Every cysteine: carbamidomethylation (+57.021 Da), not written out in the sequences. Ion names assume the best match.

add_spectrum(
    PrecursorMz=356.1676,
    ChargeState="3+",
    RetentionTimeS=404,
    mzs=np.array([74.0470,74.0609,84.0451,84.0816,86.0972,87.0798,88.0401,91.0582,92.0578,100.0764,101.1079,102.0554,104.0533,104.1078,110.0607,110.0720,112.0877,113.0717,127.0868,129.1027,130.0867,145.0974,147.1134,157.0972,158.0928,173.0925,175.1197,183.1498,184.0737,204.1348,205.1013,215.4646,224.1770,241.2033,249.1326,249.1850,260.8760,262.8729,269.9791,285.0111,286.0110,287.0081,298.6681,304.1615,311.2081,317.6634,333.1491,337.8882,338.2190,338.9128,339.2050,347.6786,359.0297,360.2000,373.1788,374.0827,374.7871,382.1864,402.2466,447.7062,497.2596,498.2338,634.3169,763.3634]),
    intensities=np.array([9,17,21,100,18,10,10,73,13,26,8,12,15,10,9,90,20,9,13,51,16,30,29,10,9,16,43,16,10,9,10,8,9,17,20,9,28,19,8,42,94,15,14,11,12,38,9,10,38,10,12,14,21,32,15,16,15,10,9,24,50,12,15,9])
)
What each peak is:
- 110.0720: immonium H
- 497.2596: y(4)
- 175.1197: y(1)
- 317.6634: y(5)²⁺
- 360.2000: y(3)
- 145.0974: a(2)
- 447.7062: y(7)²⁺
- 84.0451: immonium E-H2O
- 249.1326: y(4)²⁺
- 112.0877: immonium R-NH3
- 74.0609: immonium T
- 173.0925: b(2)
- 104.0533: immonium M
- 634.3169: y(5)
- 373.1788: y(6)-H2O²⁺
- 102.0554: immonium E
- 498.2338: y(8)²⁺
- 382.1864: y(6)²⁺
- 763.3634: y(6)
- 158.0928: y(1)-NH3
Candidate sequences:
- ATMEHHANR, secure, 99%
Mods: none; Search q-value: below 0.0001; Organism: Homo sapiens; Measured neutral mass: 1065.481 Da; Order not fixed by the main ion series: A7-N8

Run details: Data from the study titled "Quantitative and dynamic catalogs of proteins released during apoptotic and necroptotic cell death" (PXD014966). Material from Homo sapiens was analysed. Experimental condition: time: 7 h; method: label-free. Digestion was done with trypsin. Fragmentation | HCD.